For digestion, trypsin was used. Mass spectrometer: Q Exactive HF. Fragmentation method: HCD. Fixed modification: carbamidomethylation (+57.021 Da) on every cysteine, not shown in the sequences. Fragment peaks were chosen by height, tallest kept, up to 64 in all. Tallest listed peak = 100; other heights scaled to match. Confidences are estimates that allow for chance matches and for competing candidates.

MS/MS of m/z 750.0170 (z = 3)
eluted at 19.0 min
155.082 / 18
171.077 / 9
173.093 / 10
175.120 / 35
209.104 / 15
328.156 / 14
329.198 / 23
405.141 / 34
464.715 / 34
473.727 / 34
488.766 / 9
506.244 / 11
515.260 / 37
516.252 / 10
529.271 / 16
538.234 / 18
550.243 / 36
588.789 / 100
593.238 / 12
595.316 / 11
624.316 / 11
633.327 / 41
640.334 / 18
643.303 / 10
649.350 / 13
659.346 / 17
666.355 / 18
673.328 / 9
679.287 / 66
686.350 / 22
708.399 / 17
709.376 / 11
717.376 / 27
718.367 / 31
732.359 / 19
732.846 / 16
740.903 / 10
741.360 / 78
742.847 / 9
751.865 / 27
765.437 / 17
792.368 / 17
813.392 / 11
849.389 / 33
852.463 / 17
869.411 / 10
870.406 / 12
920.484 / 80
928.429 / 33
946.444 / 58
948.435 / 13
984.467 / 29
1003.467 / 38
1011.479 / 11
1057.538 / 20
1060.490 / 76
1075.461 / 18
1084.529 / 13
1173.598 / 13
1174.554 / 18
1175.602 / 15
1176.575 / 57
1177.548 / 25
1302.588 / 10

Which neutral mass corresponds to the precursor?
2247.029 Da; that is (m/z − 1.00728) times 3.

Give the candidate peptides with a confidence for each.
TAIHTAAM(+15.99)DM(+15.99)LGGPGIESQCR
Match confidence: 99%

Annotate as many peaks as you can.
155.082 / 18 [b2-18]
171.077 / 9 [?]
173.093 / 10 [b2]
175.120 / 35 [y1]
209.104 / 15 [?]
328.156 / 14 [?]
329.198 / 23 [?]
405.141 / 34 [?]
464.715 / 34 [b9^2]
473.727 / 34 [y8^2]
488.766 / 9 [?]
506.244 / 11 [?]
515.260 / 37 [?]
516.252 / 10 [?]
529.271 / 16 [?]
538.234 / 18 [b10^2]
550.243 / 36 [y4]
588.789 / 100 [?]
593.238 / 12 [?]
595.316 / 11 [?]
624.316 / 11 [?]
633.327 / 41 [?]
640.334 / 18 [?]
643.303 / 10 [?]
649.350 / 13 [?]
659.346 / 17 [?]
666.355 / 18 [b7]
673.328 / 9 [?]
679.287 / 66 [y5]
686.350 / 22 [?]
708.399 / 17 [?]
709.376 / 11 [?]
717.376 / 27 [?]
718.367 / 31 [?]
732.359 / 19 [?]
732.846 / 16 [?]
740.903 / 10 [?]
741.360 / 78 [?]
742.847 / 9 [?]
751.865 / 27 [?]
765.437 / 17 [?]
792.368 / 17 [y6]
813.392 / 11 [b8]
849.389 / 33 [y7]
852.463 / 17 [?]
869.411 / 10 [?]
870.406 / 12 [?]
920.484 / 80 [?]
928.429 / 33 [b9]
946.444 / 58 [y8]
948.435 / 13 [b19-18^2]
984.467 / 29 [?]
1003.467 / 38 [y9]
1011.479 / 11 [?]
1057.538 / 20 [?]
1060.490 / 76 [y10]
1075.461 / 18 [b10]
1084.529 / 13 [?]
1173.598 / 13 [?]
1174.554 / 18 [?]
1175.602 / 15 [?]
1176.575 / 57 [?]
1177.548 / 25 [?]
1302.588 / 10 [b13]

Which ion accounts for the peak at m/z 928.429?
For m/z 928.429, the assignment is b9: the first 9 residues (TAIHTAAMD), charge 1+.